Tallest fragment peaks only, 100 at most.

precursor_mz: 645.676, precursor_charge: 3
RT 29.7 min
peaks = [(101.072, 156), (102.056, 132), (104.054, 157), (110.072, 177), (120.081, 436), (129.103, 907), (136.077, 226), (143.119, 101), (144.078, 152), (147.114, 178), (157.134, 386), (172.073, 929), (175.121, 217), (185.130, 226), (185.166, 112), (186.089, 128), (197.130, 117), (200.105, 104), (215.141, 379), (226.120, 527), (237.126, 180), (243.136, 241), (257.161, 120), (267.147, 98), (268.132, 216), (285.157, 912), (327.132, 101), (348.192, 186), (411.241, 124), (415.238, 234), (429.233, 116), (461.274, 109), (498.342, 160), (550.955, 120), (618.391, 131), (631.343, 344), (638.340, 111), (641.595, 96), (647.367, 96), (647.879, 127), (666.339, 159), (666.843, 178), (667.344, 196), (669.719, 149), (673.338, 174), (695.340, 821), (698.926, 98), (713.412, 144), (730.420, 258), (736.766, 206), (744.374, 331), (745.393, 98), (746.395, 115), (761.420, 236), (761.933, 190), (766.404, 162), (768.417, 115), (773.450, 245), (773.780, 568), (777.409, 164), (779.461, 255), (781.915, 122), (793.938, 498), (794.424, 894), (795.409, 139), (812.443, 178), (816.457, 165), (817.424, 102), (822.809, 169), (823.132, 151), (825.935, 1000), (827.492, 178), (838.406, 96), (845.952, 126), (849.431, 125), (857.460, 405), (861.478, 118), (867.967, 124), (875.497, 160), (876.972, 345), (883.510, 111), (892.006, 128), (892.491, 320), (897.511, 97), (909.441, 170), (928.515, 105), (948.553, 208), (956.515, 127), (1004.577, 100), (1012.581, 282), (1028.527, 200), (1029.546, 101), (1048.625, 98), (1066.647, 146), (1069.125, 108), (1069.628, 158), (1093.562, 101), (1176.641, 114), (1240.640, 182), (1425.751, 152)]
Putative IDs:
1. NGLPQGKFDALVSM(ox)LNSK: confident
Molecular formula: C84H139N23O27S
Share of listed intensity explained: 42%
Protein's organism: Acididesulfobacillus acetoxydans
Neutral mass: 1934.006 Da
Residues whose order the peaks leave open: N1-G2, G6-K7, D9-A10, L11-V12, S13-M14, N16-S17
Peak labels: y15 2+ at 825.935, b2 at 172.073, b3 at 285.157, y1-H2O at 129.103, b15 2+ at 794.424, y6 at 695.340, y15-CH4SO 2+ at 793.938, Imm-F at 120.081, y6-CH4SO at 631.343, b3-NH3 at 268.132, b10 at 1028.527, y3 at 348.192, y11 at 1240.640, y1 at 147.114, PQGKFD internal at 673.338, y14 2+ at 777.409, Imm-M at 104.054, Imm-Q at 101.072, y13 at 1425.751, a2 at 144.078, PQGK internal at 411.241, y15 3+ at 550.955, a3 at 257.161, y11-CH4SO at 1176.641, y4 at 461.274, y15-NH3 2+ at 817.424, y10 at 1093.562, b3-H2O at 267.147

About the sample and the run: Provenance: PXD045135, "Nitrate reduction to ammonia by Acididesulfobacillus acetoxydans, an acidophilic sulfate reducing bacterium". Taxonomy: Acididesulfobacillus acetoxydans. The sample: strain: DSM 29876; material: cells; medium: anoxic basal medium with glycerol and yeast extract; time: mid-exponential phase; treatment: sulfate as electron acceptor (20 mM sulfate). Proteins were digested with trypsin. Fragmentation: HCD; instrument: Orbitrap Exploris 480.